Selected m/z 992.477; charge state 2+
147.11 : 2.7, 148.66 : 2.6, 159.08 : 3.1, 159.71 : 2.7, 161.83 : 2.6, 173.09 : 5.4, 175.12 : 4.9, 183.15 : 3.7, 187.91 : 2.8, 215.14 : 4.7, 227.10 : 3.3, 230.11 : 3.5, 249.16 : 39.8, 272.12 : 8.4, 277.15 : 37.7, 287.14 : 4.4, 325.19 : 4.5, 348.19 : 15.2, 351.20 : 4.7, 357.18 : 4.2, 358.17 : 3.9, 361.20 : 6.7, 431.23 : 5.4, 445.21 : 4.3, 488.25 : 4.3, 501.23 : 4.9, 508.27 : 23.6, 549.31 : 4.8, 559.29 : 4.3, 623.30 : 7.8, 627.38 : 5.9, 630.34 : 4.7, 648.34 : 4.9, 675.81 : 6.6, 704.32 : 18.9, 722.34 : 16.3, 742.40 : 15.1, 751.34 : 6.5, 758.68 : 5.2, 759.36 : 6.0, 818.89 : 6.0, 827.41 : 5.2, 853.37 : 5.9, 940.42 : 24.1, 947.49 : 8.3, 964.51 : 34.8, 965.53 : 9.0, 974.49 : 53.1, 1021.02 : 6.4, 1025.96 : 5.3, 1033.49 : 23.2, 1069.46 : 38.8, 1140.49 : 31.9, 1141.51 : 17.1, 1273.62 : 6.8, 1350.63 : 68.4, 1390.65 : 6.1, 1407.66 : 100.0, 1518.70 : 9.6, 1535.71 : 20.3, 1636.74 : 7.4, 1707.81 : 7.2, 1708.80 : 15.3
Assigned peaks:
175.12 y1 +R
361.20 y2 +W
508.27 y3 +F
623.30 y4 +D
853.37 y6 +TE
940.42 y7 +S
1069.46 y8 +E
1140.49 y9 +A
1350.63 y11 +PL
675.81 y11++
1407.66 y12 +G
704.32 y12++
1535.71 y13 +Q
1636.74 y14 +T
818.89 y14++
1707.81 y15 +A
277.15 b2 +YI
348.19 b3 +A
1390.65 y12-NH3
1518.70 y13-NH3
759.36 y13-H2O++
431.23 b4-H2O
559.29 b5-H2O
249.16 a2
173.09 internal AT
230.11 internal TQ
287.14 internal TQG
358.17 internal ATQG
Plausible peptides: {"YIATQGPLAESTEDFWR": "99%"}
Chemical formula: C90H130N22O29 | Theoretical neutral mass: 1982.9374 Da | Explained intensity: 63% | Backbone bonds with an ion: 13 of 16 | From protein: Receptor-type tyrosine-protein phosphatase F (PTPRF, P10586) | Protein positions: 1709-1725 | Precursor neutral mass: 1982.939 Da | Order not shown by the fragments: Y1-I2, P7-L8, T12-E13

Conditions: The sample was sourced from Homo sapiens. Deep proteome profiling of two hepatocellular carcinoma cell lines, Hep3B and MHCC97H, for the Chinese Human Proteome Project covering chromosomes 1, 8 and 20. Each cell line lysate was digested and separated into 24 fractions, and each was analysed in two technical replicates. Sample details: run type: fraction series; strain: Hep3B; material: cells; health: hepatocellular carcinoma; method: Q Exactive, data-dependent LC-MS/MS; fraction: fraction 7. Fragmentation was done with HCD.